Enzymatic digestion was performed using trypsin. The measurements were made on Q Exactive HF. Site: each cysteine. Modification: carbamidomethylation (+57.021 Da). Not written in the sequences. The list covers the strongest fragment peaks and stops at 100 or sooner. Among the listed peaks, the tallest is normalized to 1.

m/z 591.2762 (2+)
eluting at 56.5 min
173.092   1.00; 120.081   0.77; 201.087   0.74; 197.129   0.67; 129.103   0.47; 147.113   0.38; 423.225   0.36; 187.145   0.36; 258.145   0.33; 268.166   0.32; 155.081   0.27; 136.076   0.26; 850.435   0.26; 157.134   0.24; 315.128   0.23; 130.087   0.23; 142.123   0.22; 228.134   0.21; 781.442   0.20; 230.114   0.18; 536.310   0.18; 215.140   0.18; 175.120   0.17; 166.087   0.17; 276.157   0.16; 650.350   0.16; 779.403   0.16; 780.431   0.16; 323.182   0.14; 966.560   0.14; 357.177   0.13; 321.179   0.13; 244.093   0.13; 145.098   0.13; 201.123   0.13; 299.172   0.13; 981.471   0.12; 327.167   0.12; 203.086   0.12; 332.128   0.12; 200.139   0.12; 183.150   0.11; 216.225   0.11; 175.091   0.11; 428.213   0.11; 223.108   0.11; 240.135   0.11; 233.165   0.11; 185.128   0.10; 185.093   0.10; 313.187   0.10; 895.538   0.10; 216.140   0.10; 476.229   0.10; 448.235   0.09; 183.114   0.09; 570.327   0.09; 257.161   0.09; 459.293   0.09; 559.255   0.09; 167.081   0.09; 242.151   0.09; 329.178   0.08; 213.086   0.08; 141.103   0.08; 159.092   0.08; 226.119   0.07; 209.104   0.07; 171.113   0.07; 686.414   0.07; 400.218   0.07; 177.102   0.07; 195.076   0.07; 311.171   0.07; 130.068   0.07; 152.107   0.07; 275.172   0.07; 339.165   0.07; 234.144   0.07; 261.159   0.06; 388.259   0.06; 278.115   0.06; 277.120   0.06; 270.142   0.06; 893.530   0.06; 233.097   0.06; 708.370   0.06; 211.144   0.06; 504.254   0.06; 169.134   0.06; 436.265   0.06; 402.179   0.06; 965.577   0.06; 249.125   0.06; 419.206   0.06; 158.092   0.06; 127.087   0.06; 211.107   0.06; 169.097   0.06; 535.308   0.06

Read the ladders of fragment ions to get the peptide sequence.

The 2+ precursor ion, m/z 591.2762, has neutral mass 1180.538 Da.

From the C-terminus, the y series, with water plus one proton (19.018) as its origin:
y1 147.113: +128.095 = K
y2 276.157: +129.044 = E
y3 423.225: +147.068 = F
y4 536.310: +113.085 = L/I
y5 650.350: +114.040 = N
y6 779.403: +129.053 = E
y7 850.435: +71.032 = A
y8 981.471: +131.036 = M
Subtract the last y ion from the whole peptide (MH+): 200.07 = a gap that may be A + E (this step gives no order)

From the N-terminus, the b series, with one proton (1.007) as its origin:
b2 201.087: +200.080 = a gap that may be A + E (this step gives no order)
b3 332.128: +131.041 = M

Sequence with mass gaps: [gap 200.080]MAENLFEK. Mass does not tell L from I, so L stands for either.

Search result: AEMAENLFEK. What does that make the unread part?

Gap 200.080 -> AE (200.080)
Peptide mass: 1180.543 Da (calculated).

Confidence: 99%
Peak annotations:
m/z 147.11: y1 +K
m/z 276.16: y2 +E
m/z 423.23: y3 +F
m/z 536.31: y4 +L
m/z 650.35: y5 +N
m/z 779.40: y6 +E
m/z 850.44: y7 +A
m/z 981.47: y8 +M
m/z 201.09: b2 +AE
m/z 332.13: b3 +M
m/z 129.10: y1-H2O
m/z 130.09: y1-NH3
m/z 258.15: y2-H2O
m/z 173.09: a2
m/z 315.13: int. AEN
m/z 339.17: int. ENL-H2O
m/z 357.18: int. ENL
m/z 428.21: int. AENL
m/z 120.08: immonium F